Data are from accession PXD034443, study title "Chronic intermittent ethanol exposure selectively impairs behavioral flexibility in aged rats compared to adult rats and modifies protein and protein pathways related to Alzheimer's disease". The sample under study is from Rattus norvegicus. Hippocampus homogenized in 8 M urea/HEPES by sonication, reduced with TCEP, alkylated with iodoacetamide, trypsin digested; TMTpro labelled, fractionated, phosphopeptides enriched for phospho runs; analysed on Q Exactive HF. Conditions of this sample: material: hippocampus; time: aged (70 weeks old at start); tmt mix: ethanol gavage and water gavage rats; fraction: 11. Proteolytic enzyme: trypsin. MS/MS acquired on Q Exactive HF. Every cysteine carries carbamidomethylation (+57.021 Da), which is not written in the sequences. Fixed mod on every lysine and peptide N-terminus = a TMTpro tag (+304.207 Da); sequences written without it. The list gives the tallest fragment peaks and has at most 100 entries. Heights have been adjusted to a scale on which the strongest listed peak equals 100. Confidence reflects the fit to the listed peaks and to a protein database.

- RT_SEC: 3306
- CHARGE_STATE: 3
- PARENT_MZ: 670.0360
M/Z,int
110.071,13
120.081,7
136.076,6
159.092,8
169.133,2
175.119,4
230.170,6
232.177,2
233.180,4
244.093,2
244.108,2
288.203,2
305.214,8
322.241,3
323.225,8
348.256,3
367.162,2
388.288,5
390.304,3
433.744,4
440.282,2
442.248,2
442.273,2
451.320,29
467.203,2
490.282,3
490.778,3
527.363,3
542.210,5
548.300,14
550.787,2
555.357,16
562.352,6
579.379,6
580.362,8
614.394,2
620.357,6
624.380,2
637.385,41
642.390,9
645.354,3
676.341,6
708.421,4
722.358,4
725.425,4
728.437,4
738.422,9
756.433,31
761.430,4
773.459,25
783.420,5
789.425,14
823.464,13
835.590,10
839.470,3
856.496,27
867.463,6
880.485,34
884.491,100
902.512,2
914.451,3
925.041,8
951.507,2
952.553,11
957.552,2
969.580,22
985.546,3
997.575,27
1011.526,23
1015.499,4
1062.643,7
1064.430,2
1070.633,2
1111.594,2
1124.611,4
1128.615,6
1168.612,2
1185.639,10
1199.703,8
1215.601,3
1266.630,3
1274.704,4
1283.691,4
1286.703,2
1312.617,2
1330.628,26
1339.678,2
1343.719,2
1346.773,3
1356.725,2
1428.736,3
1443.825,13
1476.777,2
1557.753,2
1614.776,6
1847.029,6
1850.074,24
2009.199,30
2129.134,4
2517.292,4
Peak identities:
| m/z | ion |
|---|---|
| 451.320 | y1 +K |
| 580.362 | y2 +E |
| 637.385 | y3 +G |
| 823.464 | y4 +W |
| 880.485 | y5 +G |
| 1011.526 | y6 +M |
| 1124.611 | y7 +I |
| 555.357 | b2 +IH |
| 642.390 | b3 +S |
| 756.433 | b4 +N |
| 884.491 | b5 +Q |
| 997.575 | b6 +I |
| 1128.615 | b7 +M |
| 1185.639 | b8 +G |
| 1428.736 | b10 +WG |
| 562.352 | y2-18 |
| 620.357 | y3-17 |
| 624.380 | b3-18 |
| 738.422 | b4-18 |
| 867.463 | b5-17 |
| 433.744 | b5-18^2+ |
| 490.282 | b6-18^2+ |
| 490.778 | b6-17^2+ |
| 1111.594 | b7-17 |
| 1168.612 | b8-17 |
| 390.304 | a1 |
| 527.363 | a2 |
| 614.394 | a3 |
| 728.437 | a4 |
| 856.496 | a5 |
| 969.580 | a6 |
| 244.108 | int(GW) |
| 467.203 | int(HSNQ) |
| 110.071 | Imm-H |
| 159.092 | Imm-W |
| 305.214 | cleaved tag |
Sequence: IHSNQIMGWGEK
Est. probability: 0.98
Elemental formula: C77[13C]14H144N20[15N]4O24S; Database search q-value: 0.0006; From protein: non-specific serine/threonine protein kinase (Tnik, A0A0G2K490); Species: Rattus norvegicus; Cleavage: one end was not made by the enzyme